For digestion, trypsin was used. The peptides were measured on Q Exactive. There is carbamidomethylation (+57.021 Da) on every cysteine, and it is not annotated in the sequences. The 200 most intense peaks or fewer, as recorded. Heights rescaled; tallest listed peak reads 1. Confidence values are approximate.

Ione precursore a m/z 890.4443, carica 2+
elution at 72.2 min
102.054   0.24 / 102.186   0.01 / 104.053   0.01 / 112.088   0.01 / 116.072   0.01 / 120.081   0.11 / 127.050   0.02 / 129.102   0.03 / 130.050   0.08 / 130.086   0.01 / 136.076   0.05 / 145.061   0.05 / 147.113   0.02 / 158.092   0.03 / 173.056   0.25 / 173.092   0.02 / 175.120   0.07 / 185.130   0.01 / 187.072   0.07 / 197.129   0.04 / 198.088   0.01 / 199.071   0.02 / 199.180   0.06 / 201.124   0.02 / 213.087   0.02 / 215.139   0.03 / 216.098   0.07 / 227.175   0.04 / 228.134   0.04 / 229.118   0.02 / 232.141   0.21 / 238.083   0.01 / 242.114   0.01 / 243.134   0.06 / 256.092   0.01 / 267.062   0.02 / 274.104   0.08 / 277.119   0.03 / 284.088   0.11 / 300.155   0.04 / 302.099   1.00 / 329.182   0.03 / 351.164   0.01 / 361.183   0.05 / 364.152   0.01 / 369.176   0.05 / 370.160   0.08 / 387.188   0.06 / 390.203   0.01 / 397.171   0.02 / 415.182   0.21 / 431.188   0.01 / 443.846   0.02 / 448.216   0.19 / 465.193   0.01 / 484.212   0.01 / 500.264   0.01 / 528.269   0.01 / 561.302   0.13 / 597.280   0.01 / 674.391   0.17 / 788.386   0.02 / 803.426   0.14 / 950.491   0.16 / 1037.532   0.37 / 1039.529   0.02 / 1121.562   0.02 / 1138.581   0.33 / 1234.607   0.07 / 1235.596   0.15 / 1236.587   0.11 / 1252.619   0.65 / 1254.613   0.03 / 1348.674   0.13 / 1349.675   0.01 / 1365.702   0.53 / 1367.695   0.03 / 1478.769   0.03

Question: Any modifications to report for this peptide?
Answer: Yes (deamidation on N1).

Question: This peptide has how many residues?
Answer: 16 residues long.

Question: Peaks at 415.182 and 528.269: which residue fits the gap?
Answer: The gap is 113.087, which matches leucine or isoleucine (L/I), residue mass 113.084.

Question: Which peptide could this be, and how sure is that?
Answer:
#1 N[+0.9840]GEILNTSFELLSEGR 98%

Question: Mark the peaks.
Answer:
* 102.054 = imm E
* 112.088 = imm R-NH3
* 120.081 = imm F
* 145.061 = a2
* 158.092 = y1-NH3
* 173.056 = b2
* 175.120 = y1
* 187.072 = int. GE
* 198.088 = int. NT-H2O
* 199.180 = int. IL-CO
* 201.124 = int. LS
* 215.139 = int. EI-CO
* 216.098 = int. NT
* 227.175 = int. IL
* 228.134 = int. LN
* 232.141 = y2
* 243.134 = int. EI
* 274.104 = a3
* 277.119 = int. FE
* 284.088 = b3-H2O
* 300.155 = int. GEI
* 302.099 = b3
* 329.182 = int. LNT
* 361.183 = y3
* 364.152 = int. SFE
* 387.188 = a4
* 390.203 = int. FEL
* 397.171 = b4-H2O
* 415.182 = b4
* 431.188 = y4-NH3
* 448.216 = y4
* 528.269 = b5
* 561.302 = y5
* 674.391 = y6
* 803.426 = y7
* 950.491 = y8
* 1037.532 = y9
* 1121.562 = y10-NH3
* 1138.581 = y10
* 1234.607 = y11-H2O
* 1235.596 = y11-NH3
* 1252.619 = y11
* 1348.674 = y12-NH3
* 1349.675 = y12-NH3 isotope
* 1365.702 = y12
* 1478.769 = y13